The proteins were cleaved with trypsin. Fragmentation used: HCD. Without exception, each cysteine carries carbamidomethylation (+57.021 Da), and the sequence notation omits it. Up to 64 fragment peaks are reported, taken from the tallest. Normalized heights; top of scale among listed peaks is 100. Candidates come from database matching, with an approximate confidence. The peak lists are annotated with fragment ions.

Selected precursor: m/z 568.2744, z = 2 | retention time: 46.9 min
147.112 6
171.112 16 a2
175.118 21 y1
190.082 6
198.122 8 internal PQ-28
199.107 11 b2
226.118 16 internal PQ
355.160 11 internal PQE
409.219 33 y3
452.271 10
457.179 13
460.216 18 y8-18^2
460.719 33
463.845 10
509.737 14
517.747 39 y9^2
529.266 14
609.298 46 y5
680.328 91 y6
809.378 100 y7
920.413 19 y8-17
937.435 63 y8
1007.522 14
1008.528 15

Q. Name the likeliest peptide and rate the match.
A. TPQEAAEYAR (near certain)

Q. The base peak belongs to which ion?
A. m/z 809.378 is labelled y7, which refers to the last 7 residues (EAAEYAR), charge 1+.